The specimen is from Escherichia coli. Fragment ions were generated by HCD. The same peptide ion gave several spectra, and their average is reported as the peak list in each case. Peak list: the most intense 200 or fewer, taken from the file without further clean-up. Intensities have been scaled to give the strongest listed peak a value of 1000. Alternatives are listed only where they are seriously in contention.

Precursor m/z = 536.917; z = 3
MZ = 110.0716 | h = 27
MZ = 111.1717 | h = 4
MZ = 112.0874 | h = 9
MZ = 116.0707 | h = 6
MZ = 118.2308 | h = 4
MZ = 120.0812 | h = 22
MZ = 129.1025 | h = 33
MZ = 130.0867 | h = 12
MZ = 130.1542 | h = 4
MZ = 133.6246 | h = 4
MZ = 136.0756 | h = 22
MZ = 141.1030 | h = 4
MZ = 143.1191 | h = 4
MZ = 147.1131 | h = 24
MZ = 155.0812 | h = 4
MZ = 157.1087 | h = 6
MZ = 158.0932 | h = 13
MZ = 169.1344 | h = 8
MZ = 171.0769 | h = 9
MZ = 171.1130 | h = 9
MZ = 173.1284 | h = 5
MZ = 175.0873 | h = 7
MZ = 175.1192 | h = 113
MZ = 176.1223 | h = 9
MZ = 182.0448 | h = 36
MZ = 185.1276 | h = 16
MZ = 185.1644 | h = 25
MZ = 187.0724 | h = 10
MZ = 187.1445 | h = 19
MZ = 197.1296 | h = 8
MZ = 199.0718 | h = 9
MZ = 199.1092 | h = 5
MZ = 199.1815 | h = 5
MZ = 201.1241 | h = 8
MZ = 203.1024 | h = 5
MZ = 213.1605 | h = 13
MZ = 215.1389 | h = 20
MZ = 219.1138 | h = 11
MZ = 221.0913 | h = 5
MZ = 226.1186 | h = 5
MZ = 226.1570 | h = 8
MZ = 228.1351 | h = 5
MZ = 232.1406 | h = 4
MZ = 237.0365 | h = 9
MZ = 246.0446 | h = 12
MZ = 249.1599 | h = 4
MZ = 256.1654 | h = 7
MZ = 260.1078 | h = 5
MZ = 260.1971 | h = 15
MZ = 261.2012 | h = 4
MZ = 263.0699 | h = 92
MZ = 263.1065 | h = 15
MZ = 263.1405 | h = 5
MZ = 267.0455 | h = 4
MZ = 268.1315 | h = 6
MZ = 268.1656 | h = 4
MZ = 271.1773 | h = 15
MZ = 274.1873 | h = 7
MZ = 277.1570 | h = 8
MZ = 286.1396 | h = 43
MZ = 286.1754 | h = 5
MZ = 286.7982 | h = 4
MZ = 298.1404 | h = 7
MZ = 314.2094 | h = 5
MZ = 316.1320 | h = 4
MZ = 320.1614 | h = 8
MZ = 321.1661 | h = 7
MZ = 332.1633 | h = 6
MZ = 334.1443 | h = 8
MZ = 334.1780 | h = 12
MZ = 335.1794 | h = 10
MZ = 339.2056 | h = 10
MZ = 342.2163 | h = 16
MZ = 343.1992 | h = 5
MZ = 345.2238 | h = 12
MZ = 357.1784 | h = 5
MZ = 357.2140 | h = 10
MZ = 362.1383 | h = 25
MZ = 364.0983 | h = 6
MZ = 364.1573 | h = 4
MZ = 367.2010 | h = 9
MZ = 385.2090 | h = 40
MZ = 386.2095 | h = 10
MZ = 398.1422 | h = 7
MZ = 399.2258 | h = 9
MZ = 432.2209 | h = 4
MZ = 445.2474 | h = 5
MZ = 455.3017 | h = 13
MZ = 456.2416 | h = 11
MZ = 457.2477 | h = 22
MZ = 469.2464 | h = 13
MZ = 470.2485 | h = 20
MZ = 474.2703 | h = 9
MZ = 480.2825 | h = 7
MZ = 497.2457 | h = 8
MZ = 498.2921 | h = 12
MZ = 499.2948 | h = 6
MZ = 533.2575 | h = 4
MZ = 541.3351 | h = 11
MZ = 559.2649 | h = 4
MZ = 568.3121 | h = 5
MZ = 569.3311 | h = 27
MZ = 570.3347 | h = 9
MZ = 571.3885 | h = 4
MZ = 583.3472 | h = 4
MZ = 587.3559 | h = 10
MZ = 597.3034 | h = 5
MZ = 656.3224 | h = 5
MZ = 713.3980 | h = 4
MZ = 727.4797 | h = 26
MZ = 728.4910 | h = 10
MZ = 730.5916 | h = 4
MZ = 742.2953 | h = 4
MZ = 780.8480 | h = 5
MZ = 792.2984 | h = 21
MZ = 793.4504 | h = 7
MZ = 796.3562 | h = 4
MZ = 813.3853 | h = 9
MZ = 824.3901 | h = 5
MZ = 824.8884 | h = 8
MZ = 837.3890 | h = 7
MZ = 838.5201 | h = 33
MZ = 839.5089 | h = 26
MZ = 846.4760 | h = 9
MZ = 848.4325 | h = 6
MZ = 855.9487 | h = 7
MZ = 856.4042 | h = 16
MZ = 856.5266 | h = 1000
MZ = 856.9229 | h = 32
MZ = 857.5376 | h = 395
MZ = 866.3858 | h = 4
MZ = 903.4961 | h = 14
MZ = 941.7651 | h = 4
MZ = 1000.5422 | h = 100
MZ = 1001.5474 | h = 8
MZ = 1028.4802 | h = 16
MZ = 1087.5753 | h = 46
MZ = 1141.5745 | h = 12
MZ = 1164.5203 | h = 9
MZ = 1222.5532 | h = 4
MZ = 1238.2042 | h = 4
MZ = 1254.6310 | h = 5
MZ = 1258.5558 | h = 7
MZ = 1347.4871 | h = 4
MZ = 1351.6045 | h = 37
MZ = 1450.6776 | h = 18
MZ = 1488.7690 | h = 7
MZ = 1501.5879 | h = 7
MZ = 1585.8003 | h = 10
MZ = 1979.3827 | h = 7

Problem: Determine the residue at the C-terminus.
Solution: R (arginine).

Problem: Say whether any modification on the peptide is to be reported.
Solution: Yes, it has oxidation on M2 and carbamidomethylation on C4.

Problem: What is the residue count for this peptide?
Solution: 15 residues long.

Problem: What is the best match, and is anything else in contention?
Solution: DM[Oxidation]VC[Carbamidomethyl]SPGGTTIEAVR
Certainty: 0.99
Other possibilities: -

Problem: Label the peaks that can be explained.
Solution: 175.1192 -> y(1) | 1000.5422 -> y(10) | 263.0699 -> b(2) | 1087.5753 -> y(11) | 362.1383 -> b(3) | 903.4961 -> y(9) | 158.0932 -> y(1)-NH3 | 345.2238 -> y(3) | 587.3559 -> y(5) | 112.0874 -> imm(R-NH3) | 199.0718 -> b(2)-CH4SO | 846.4760 -> y(8) | 176.1223 -> y(1) isotope | 474.2703 -> y(4) | 1001.5474 -> y(10) isotope | 334.1443 -> a(3) | 274.1873 -> y(2) | 298.1404 -> b(3)-CH4SO | 157.1087 -> y(1)-H2O

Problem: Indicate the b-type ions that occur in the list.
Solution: b2 and b3.